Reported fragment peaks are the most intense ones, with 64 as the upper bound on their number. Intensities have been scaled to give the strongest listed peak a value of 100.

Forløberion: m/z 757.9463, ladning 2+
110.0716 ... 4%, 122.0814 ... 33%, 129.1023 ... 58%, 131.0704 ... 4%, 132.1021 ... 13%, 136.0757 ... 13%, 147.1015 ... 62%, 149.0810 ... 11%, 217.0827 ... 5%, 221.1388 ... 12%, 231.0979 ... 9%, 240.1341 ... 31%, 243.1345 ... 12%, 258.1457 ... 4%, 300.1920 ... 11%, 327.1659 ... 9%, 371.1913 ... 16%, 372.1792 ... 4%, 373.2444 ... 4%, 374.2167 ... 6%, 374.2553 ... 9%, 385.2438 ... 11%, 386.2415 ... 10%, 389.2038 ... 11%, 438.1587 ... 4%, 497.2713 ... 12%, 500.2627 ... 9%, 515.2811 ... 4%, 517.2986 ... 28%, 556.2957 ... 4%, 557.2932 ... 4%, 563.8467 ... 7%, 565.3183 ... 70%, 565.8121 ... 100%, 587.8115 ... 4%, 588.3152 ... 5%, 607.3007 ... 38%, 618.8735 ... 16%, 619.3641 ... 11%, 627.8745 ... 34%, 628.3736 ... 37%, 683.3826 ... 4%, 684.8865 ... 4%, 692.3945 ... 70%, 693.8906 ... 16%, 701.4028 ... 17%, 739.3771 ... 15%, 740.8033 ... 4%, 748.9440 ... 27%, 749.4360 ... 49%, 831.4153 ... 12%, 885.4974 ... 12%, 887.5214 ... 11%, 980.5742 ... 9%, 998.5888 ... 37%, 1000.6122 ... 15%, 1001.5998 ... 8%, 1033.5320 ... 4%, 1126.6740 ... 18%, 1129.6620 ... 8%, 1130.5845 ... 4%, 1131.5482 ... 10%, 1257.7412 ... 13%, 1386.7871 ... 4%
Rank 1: KEKELEKIKQEL (secure, 99%)
Formula: C67H119N17O22
Mass error: +4.3 ppm
Backbone bonds with an ion: 10 of 11
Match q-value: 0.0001
Taxon: Homo sapiens
Residues whose order the peaks leave open: E6-K7
Labelled peaks:
- y1, 132.1021
- b2-H2O, 240.1341
- y2-H2O, 243.1345
- b2, 258.1457
- y3-H2O, 371.1913
- y3-NH3, 372.1792
- b3, 386.2415
- y3, 389.2038
- b4-H2O, 497.2713
- b4, 515.2811
- y4, 517.2986
- b9++, 563.8467
- y9++, 565.3183
- b10-H2O++, 618.8735
- b10-NH3++, 619.3641
- b10++, 627.8745
- b5, 628.3736
- b11-H2O++, 683.3826
- y11-H2O++, 684.8865
- b11++, 692.3945
- y11++, 693.8906
- precursor-H2O++, 748.9440
- precursor-NH3++, 749.4360
- b7, 885.4974
- y7, 887.5214
- b8-H2O, 980.5742
- b8, 998.5888
- y8, 1000.6122
- b9, 1126.6740
- y9, 1129.6620
- y10, 1257.7412
- y11, 1386.7871

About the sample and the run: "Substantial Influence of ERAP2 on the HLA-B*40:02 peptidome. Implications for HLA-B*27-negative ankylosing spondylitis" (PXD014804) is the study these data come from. The sample was obtained from Homo sapiens. The sample: strain: HMy2.C1R transfected with HLA-B*40:02; material: B lymphoblastoid cells; extract: HLA class I-bound peptides (W6/32 immunoaffinity, acid elution). Digestion protocol: none (no protease). The peptide ions were fragmented by HCD; the mass spectrometer was Q Exactive.